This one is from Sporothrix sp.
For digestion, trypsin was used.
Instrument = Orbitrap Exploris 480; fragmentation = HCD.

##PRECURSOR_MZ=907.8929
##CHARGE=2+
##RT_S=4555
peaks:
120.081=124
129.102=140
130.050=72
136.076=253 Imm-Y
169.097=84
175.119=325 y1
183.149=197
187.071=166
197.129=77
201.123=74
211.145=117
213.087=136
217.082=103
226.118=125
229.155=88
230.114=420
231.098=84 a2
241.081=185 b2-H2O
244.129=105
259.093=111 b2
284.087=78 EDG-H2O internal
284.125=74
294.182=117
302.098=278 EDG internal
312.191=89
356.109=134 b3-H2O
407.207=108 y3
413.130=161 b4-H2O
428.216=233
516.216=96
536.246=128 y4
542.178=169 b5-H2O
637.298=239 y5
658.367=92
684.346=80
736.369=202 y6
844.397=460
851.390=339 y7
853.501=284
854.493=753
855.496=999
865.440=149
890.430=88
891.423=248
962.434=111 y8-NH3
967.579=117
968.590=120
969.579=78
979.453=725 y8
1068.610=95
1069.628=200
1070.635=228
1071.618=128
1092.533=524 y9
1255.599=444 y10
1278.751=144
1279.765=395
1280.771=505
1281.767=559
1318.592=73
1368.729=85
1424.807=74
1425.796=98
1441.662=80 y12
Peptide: EEDGEYIQDVTEMTR (0.99)
Modifications: none
Calculated mass: 1813.7676 Da
Explained intensity: 35%
Protein match: Translational repressor (SSD1, A0ABP0BQH9)
Location: 1366-1380
Precursor neutral mass: 1813.771 Da